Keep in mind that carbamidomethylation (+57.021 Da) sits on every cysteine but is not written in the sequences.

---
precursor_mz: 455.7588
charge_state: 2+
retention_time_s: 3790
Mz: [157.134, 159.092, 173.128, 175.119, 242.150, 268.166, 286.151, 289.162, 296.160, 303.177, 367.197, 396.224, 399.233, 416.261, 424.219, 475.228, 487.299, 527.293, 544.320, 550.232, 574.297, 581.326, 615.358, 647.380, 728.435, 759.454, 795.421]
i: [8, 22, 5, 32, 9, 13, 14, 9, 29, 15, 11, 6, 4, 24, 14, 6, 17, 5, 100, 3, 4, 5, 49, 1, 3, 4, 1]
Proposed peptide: (-17.03)-QALAGAIQR [99%]
Mods: cyclisation to pyroglutamate on the N-terminus | Molecular formula: C39H67N13O12 | Calculated monoisotopic mass: 909.5032 Da | Source protein: Alpha-2-antiplasmin isoform X1 (LOC106612935, A0A1S3T0F6) | Position in protein: 137-145 | Observed mass: 909.503 Da | Order not shown by the fragments: Q1-A2
Annotated peaks:
175.119  y1
242.150  int. IQ
268.166  a3
286.151  y2-NH3
296.160  b3
303.177  y2
367.197  b4
396.224  a5
399.233  y3-NH3
416.261  y3
424.219  b5
487.299  y4
527.293  y5-NH3
544.320  y5
615.358  y6
728.435  y7

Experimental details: The sample was obtained from Salmo salar. Experimental condition: material: blood plasma. Proteins were proteolysed with trypsin. Note that the instrument was Q Exactive.